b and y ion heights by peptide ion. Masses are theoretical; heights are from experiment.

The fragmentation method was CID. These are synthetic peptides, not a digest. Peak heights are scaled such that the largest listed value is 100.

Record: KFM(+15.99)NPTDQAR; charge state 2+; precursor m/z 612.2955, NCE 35
175.119:6 y1
246.156:5 y2
276.171:10 b2
344.175:2 y6^2
368.178:3 b6^2
374.215:84 y3
401.196:18 y7^2
423.206:11 b3
489.242:12 y4
525.240:10 b9^2
537.249:15 b4
548.248:43 y9^2
590.289:30 y5
634.302:2 b5
687.342:100 y6
735.349:5 b6
801.385:67 y7
850.376:67 b7
948.420:37 y8
978.435:5 b8
1049.472:9 b9
1095.489:61 y9

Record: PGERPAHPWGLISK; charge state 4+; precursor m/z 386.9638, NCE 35
147.113:2 y1
155.081:1 b2
174.118:1 y3^2
220.616:1 b4^2
234.145:2 y2
249.130:1 b7^3
259.171:1 y5^2
269.143:1 b5^2
281.480:1 b8^3
284.124:6 b3
304.661:1 b6^2
313.180:1 y8^3
343.507:8 b9^3
347.229:2 y3
352.211:1 y6^2
362.514:3 b10^3
369.210:6 y10^3
373.191:100 b7^2
400.737:71 y7^2
421.717:1 b8^2
440.225:1 b4
460.313:2 y4
464.258:1 y12^3
466.914:2 b13^3
469.266:1 y8^2
483.265:9 y13^3
504.785:1 y9^2
514.757:1 b9^2
517.334:16 y5
537.278:1 b5
543.267:5 b10^2
553.311:1 y10^2
599.809:8 b11^2
608.315:3 b6
631.362:1 y11^2
656.352:4 b12^2
699.867:1 b13^2
703.414:5 y6
745.374:1 b7
800.466:1 y7
1085.528:1 b10

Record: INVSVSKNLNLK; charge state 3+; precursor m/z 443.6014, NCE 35
147.113:1 y1
228.134:18 b2
244.166:1 y4^2
260.197:1 y2
301.187:1 y5^2
327.203:4 b3
364.719:1 b7^2
365.235:2 y6^2
374.240:2 y3
408.751:6 y7^2
414.235:1 b4
421.740:1 b8^2
478.282:1 b9^2
487.324:1 y4
501.801:26 y9^2
513.303:1 b5
535.304:1 b10^2
551.335:67 y10^2
591.846:2 b11^2
600.335:25 b6
601.367:8 y5
608.356:100 y11^2
728.430:1 b7
729.462:1 y6
816.494:1 y7
842.473:1 b8
915.562:1 y8
955.557:1 b9
1002.594:1 y9
1069.600:1 b10